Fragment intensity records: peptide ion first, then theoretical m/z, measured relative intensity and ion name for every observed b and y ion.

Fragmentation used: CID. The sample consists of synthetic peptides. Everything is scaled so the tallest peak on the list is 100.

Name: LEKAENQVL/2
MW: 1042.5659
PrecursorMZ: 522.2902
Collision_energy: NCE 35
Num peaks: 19
231.170 23 y2
243.134 32 b2
286.158 1 b5(2+)
343.179 2 b6(2+)
359.229 4 y3
371.229 20 b3
401.227 4 y7(2+)
407.209 25 b7(2+)
456.743 100 b8(2+)
465.748 11 y8(2+)
473.272 30 y4
571.309 42 b5
602.314 5 y5
673.352 12 y6
685.352 9 b6
801.446 41 y7
813.410 57 b7
912.479 21 b8
930.489 3 y8

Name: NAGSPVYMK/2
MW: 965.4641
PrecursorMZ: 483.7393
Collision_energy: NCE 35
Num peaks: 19
147.113 1 y1
186.087 29 b2
243.109 7 b3
278.153 7 y2
319.173 2 y5(2+)
330.141 24 b4
362.689 2 y6(2+)
391.199 1 y7(2+)
426.718 7 y8(2+)
427.194 1 b5
441.217 6 y3
526.262 2 b6
540.285 1 y4
637.338 51 y5
689.325 8 b7
724.370 17 y6
781.391 100 y7
820.366 4 b8
852.428 3 y8

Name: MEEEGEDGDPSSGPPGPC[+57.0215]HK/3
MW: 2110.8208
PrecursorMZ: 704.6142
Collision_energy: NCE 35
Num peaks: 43
222.605 1 y3(2+)
261.090 10 b2
271.131 1 y4(2+)
284.172 1 y2
348.168 1 y6(2+)
390.133 5 b3
396.695 2 y7(2+)
425.205 2 y8(2+)
444.202 1 y3
468.721 2 y9(2+)
512.237 1 y10(2+)
519.176 6 b4
541.255 2 y4
560.764 40 y11(2+)
576.197 2 b5
598.277 3 y5
618.277 5 y12(2+)
646.788 14 y13(2+)
695.329 7 y6
704.302 1 y14(2+)
768.823 8 y15(2+)
792.382 5 y7
797.334 27 y16(2+)
820.267 4 b7
849.404 3 y8
861.855 35 y17(2+)
877.288 1 b8
926.376 100 y18(2+)
936.436 2 y9
983.365 3 b19(2+)
990.897 24 y19(2+)
992.315 18 b9
1023.468 1 y10
1089.368 1 b10
1120.520 9 y11
1176.400 1 b11
1235.547 1 y12
1263.432 1 b12
1292.569 2 y13
1320.453 1 b13
1407.596 1 y14
1536.638 1 y15
1571.580 1 b16

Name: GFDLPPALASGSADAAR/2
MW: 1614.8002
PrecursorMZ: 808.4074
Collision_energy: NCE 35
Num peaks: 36
246.156 1 y2
317.193 3 y3
320.124 8 b3
403.194 1 y9(2+)
432.220 1 y4
433.208 5 b4
459.736 1 y10(2+)
495.254 1 y11(2+)
503.257 1 y5
530.261 3 b5
543.781 1 y12(2+)
590.289 1 y6
592.307 100 y13(2+)
627.314 1 b6
647.311 5 y7
648.849 4 y14(2+)
698.351 3 b7
706.362 1 y15(2+)
734.343 8 y8
779.897 1 y16(2+)
805.380 1 y9
811.435 1 b8
882.472 4 b9
918.464 4 y10
969.504 3 b10
989.501 1 y11
1026.526 1 b11
1086.554 8 y12
1113.557 1 b12
1183.607 38 y13
1184.595 18 b13
1296.691 1 y14
1299.622 1 b14
1370.659 1 b15
1411.718 1 y15
1441.696 1 b16

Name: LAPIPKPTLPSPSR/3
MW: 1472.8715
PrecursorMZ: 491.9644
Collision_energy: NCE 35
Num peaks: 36
175.119 1 y1
180.106 1 y3(2+)
185.128 6 b2
262.151 1 y2
272.148 24 y5(2+)
282.181 1 b3
310.710 1 b6(2+)
328.690 1 y6(2+)
359.204 3 y3
359.237 3 b7(2+)
379.214 1 y7(2+)
395.265 5 b4
409.760 1 b8(2+)
427.740 9 y8(2+)
446.236 2 y4
466.302 9 b9(2+)
492.318 1 b5
514.829 1 b10(2+)
540.314 33 y10(2+)
543.289 14 y5
558.345 2 b11(2+)
596.856 2 y11(2+)
606.871 1 b12(2+)
620.413 1 b6
645.382 100 y12(2+)
650.387 1 b13(2+)
656.373 1 y6
680.901 1 y13(2+)
717.466 1 b7
757.420 1 y7
818.513 1 b8
854.473 1 y8
931.598 8 b9
982.568 1 y9
1079.621 1 y10
1115.682 1 b11

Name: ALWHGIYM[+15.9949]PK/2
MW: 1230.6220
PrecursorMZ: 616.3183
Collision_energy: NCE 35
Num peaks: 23
185.128 1 b2
244.166 11 y2
283.148 14 b5(2+)
334.178 1 y5(2+)
339.690 1 b6(2+)
371.208 4 b3
391.201 8 y3
431.218 61 y7(2+)
494.739 2 b8(2+)
508.267 36 b4
524.258 80 y8(2+)
543.266 7 b9(2+)
554.264 23 y4
565.288 11 b5
580.800 11 y9(2+)
667.348 11 y5
678.372 16 b6
724.370 100 y6
841.436 10 b7
861.429 52 y7
988.471 25 b8
1047.508 10 y8
1085.524 1 b9

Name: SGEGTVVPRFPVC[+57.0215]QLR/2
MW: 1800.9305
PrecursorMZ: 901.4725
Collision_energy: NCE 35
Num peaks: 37
274.103 1 b3
288.203 1 y2
331.125 1 b4
416.262 2 y3
432.173 1 b5
442.235 1 b9(2+)
531.241 3 b6
564.296 1 b11(2+)
576.292 4 y4
586.821 14 y9(2+)
630.309 3 b7
636.356 6 y10(2+)
675.361 3 y5
685.890 5 y11(2+)
693.845 2 b13(2+)
727.362 4 b8
736.414 4 y12(2+)
757.875 4 b14(2+)
764.924 100 y13(2+)
772.413 18 y6
814.417 5 b15(2+)
829.446 6 y14(2+)
857.956 15 y15(2+)
883.463 58 b9
919.482 14 y7
1030.532 11 b10
1075.583 3 y8
1127.584 2 b11
1172.636 6 y9
1226.653 8 b12
1271.704 2 y10
1370.773 1 y11
1386.683 3 b13
1471.820 1 y12
1514.742 5 b14
1528.842 1 y13
1627.826 15 b15